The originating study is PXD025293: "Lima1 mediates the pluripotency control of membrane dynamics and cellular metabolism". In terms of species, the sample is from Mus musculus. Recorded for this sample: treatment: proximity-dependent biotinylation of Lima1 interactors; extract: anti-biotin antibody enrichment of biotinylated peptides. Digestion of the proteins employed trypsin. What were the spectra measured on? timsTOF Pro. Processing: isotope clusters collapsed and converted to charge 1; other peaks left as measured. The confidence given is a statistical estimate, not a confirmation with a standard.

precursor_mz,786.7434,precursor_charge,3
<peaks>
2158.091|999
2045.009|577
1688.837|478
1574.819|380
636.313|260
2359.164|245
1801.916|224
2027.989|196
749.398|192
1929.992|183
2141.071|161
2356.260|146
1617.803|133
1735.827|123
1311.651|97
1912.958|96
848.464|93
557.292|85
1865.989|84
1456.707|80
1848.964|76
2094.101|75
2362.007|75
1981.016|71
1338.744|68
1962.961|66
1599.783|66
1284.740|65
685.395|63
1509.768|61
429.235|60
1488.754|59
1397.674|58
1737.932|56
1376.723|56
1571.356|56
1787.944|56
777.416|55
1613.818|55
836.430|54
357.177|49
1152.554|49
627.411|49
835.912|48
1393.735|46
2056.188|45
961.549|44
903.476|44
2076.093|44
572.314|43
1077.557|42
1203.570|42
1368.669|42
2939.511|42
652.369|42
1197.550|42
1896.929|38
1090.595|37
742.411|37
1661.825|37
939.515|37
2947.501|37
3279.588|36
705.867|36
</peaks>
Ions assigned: 636.31 [y_5]; 749.40 [y_6]; 848.46 [y_7]; 961.55 [y_8]; 1090.60 [y_9]; 1488.75 [y_12]; 1617.80 [y_13]; 1688.84 [y_14]; 1801.92 [y_15]; 1929.99 [y_16]; 2045.01 [y_17]; 2158.09 [y_18]; 429.24 [b_4]; 557.29 [b_5]; 1397.67 [b_12]; 572.31 [y_5-CH4SO]; 685.40 [y_6-CH4SO]; 1599.78 [y_13-H2O]; 835.91 [y_14-H2O++]; 1737.93 [y_15-CH4SO]; 1865.99 [y_16-CH4SO]; 1912.96 [y_16-NH3]; 1981.02 [y_17-CH4SO]; 2027.99 [y_17-NH3]; 2094.10 [y_18-CH4SO]; 2141.07 [y_18-NH3]; 652.37 [b_6-H2O]; 357.18 [int(LDQ)]
Ranked matches:
* SILDQLAENHFELVINLSM[+15.9949]R [99%]
Monoisotopic mass: 2357.2049 Da
Intensity explained: 64%
Backbone bonds with an ion: 12 of 19
Order not shown by the fragments: S1-I2, N9-F11, N16-R20